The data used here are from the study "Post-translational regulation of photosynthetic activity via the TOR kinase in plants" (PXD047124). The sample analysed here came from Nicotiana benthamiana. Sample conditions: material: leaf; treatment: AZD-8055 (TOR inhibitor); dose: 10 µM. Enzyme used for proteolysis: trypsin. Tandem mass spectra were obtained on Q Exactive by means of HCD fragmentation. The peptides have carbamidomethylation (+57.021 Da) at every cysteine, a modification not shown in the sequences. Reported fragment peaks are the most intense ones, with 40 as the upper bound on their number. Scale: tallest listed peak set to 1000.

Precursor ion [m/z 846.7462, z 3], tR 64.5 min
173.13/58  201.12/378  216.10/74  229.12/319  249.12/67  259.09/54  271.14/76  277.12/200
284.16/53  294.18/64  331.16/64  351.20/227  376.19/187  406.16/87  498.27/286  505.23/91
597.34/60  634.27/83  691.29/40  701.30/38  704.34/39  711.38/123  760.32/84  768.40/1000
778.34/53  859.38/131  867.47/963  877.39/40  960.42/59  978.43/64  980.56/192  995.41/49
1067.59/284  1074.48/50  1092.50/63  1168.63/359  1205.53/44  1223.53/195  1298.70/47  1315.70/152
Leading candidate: DLFEEGSVTNMFTSIVGNVFGFK (confidence 0.99)
Mods: none
Molecular formula: C116H172N26O36S
Cleavages seen: 17 of 22
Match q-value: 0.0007
Measured neutral mass: 2537.217 Da
Peptide ends: one end was not made by the enzyme
Fragment ions: y2+ 294.18; y3+ 351.20; y4+ 498.27; y5+ 597.34; y6+ 711.38; y7+ 768.40; y8+ 867.47; y9+ 980.56; y10+ 1067.59; y11+ 1168.63; y12+ 1315.70; b2+ 229.12; b3+ 376.19; b4+ 505.23; b5+ 634.27; b6+ 691.29; b8+ 877.39; b11+ 1223.53; b7-H2O+ 760.32; b8-H2O+ 859.38; b9-H2O+ 960.42; a2+ 201.12; internal TN 216.10; internal FT 249.12; internal EE 259.09; internal VGN 271.14; internal FE 277.12; internal FEE 406.16